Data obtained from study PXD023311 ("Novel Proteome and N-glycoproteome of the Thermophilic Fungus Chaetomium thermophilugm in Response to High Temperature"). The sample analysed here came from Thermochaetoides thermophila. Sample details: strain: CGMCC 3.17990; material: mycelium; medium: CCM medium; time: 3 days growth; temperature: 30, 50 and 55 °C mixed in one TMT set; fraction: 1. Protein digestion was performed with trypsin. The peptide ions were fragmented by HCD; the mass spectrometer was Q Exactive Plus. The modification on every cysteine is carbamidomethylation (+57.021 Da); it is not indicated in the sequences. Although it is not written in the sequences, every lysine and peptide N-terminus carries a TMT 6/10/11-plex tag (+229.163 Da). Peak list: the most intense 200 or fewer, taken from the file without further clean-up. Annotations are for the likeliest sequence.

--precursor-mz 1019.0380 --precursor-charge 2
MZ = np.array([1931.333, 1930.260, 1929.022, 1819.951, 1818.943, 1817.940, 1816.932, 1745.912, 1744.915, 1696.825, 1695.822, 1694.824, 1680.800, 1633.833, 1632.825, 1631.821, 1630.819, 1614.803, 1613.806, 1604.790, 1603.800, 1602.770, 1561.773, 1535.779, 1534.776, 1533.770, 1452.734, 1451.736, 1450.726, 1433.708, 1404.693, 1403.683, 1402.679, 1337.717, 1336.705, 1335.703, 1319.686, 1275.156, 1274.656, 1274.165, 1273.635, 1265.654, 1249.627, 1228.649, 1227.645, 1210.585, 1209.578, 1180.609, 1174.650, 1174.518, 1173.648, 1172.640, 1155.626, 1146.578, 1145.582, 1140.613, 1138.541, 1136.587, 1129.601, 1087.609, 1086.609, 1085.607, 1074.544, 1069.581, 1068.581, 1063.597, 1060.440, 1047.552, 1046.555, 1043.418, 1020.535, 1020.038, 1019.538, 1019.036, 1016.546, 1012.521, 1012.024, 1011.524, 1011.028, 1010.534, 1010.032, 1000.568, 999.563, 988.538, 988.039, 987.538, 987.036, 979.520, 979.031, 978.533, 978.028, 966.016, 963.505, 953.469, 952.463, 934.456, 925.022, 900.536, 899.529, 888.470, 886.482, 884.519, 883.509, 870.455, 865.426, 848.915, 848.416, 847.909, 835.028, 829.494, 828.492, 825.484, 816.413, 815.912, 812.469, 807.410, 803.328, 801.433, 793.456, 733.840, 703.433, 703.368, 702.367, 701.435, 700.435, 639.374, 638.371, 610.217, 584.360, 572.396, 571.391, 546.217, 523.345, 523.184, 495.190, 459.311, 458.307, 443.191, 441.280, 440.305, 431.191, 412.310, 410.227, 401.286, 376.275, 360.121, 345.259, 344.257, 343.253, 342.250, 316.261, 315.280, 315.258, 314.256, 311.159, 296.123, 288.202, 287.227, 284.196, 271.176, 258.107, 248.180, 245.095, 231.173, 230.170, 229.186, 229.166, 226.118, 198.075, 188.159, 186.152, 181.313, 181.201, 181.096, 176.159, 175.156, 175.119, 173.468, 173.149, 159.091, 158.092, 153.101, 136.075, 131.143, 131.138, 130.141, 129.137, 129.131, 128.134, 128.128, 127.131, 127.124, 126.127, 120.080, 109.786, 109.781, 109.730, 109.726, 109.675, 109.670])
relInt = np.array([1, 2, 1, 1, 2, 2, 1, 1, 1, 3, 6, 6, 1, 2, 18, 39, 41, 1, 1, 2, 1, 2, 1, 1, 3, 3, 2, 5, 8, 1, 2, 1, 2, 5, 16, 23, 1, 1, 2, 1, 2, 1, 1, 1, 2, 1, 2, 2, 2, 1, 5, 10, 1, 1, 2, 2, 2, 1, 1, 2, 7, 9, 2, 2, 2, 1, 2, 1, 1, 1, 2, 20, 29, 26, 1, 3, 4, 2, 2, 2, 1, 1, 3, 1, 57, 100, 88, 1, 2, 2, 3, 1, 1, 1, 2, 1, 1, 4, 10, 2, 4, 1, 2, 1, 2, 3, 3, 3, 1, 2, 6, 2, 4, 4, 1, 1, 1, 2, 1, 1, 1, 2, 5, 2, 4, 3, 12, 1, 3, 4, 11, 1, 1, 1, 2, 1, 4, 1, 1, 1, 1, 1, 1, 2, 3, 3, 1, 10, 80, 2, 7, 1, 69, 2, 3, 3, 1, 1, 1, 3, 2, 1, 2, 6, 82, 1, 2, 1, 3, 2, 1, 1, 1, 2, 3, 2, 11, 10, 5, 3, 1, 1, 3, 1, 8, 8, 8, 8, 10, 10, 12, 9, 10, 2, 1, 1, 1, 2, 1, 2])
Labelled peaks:
| m/z | ion |
|---|---|
| 175.119 | y(1) |
| 288.202 | y(2) |
| 401.286 | y(3) |
| 458.307 | y(4) |
| 571.391 | y(5) |
| 700.435 | y(6) |
| 828.492 | y(7) |
| 899.529 | y(8) |
| 1085.607 | y(9) |
| 1172.640 | y(10) |
| 1335.703 | y(11) |
| 1450.726 | y(12) |
| 1694.824 | y(14) |
| 847.909 | y(14)++ |
| 343.253 | b(1) |
| 440.305 | b(2) |
| 702.367 | b(4) |
| 865.426 | b(5) |
| 952.463 | b(6) |
| 1138.541 | b(7) |
| 1209.578 | b(8) |
| 158.092 | y(1)-NH3 |
| 271.176 | y(2)-NH3 |
| 441.280 | y(4)-NH3 |
| 1068.581 | y(9)-NH3 |
| 1433.708 | y(12)-NH3 |
| 1533.770 | y(13)-CH4SO |
| 1630.819 | y(14)-CH4SO |
| 815.912 | y(14)-CH4SO++ |
| 523.345 | b(3)-CH4SO |
| 638.371 | b(4)-CH4SO |
| 801.433 | b(5)-CH4SO |
| 888.470 | b(6)-CH4SO |
| 934.456 | b(6)-H2O |
| 1074.544 | b(7)-CH4SO |
| 1145.582 | b(8)-CH4SO |
| 1273.635 | b(9)-CH4SO |
| 1402.679 | b(10)-CH4SO |
| 315.258 | a(1) |
| 412.310 | a(2) |
| 987.036 | p-CH4SO++ |
| 1010.032 | p-H2O++ |
| 1019.036 | p++ |
| 245.095 | int PM[Oxidation] |
| 258.107 | int QE |
| 284.196 | int LGL |
| 360.121 | int PM[Oxidation]D |
| 523.184 | int PM[Oxidation]DY |
| 610.217 | int PM[Oxidation]DYS |
| 136.075 | immonium Y |
| 159.091 | immonium W |
| 230.170 | cleaved tag |
| 126.127 | reporter |
| 127.124 | reporter |
| 127.131 | reporter |
| 128.128 | reporter |
| 128.134 | reporter |
| 129.131 | reporter |
| 129.137 | reporter |
| 130.141 | reporter |
| 131.138 | reporter |
| 131.143 | reporter |
| 231.173 | cleaved tag iso1 |
| 316.261 | a(1) iso1 |
| 344.257 | b(1) iso1 |
| 345.259 | b(1) iso2 |
| 459.311 | y(4) iso1 |
| 572.396 | y(5) iso1 |
| 639.374 | b(4)-CH4SO iso1 |
| 701.435 | y(6) iso1 |
| 703.368 | b(4) iso1 |
| 816.413 | y(14)-CH4SO++ iso1 |
| 829.494 | y(7) iso1 |
| 848.416 | y(14)++ iso1 |
| 848.915 | y(14)++ iso2 |
| 900.536 | y(8) iso1 |
| 953.469 | b(6) iso1 |
| 987.538 | p-CH4SO++ iso1 |
| 988.039 | p-CH4SO++ iso2 |
| 988.538 | p-CH4SO++ iso3 |
| 1010.534 | p-H2O++ iso1 |
| 1011.028 | p-H2O++ iso2 |
| 1011.524 | p-H2O++ iso3 |
| 1019.538 | p++ iso1 |
| 1020.038 | p++ iso2 |
| 1020.535 | p++ iso3 |
| 1069.581 | y(9)-NH3 iso1 |
| 1086.609 | y(9) iso1 |
| 1087.609 | y(9) iso2 |
| 1146.578 | b(8)-CH4SO iso1 |
| 1173.648 | y(10) iso1 |
| 1174.650 | y(10) iso2 |
| 1210.585 | b(8) iso1 |
| 1336.705 | y(11) iso1 |
| 1337.717 | y(11) iso2 |
| 1403.683 | b(10)-CH4SO iso1 |
| 1404.693 | b(10)-CH4SO iso2 |
| 1451.736 | y(12) iso1 |
| 1452.734 | y(12) iso2 |
| 1534.776 | y(13)-CH4SO iso1 |
| 1535.779 | y(13)-CH4SO iso2 |
| 1631.821 | y(14)-CH4SO iso1 |
| 1632.825 | y(14)-CH4SO iso2 |
| 1633.833 | y(14)-CH4SO iso3 |
| 1695.822 | y(14) iso1 |
| 1696.825 | y(14) iso2 |
Call: IPM[Oxidation]DYSWAQELGLIR (99%)
Modified residues: oxidation on M3; Theoretical neutral mass: 2036.0604 Da; Precursor mass error: +0.5 ppm; Share of listed intensity explained: 86%; Backbone bonds with an ion: 14 of 14; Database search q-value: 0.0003; From protein: ATP citrate synthase (CTHT_0015950, G0S246); Protein positions: 366-380; Species: Chaetomium thermophilum; Neutral mass: 2036.061 Da; Order not fixed by the main ion series: none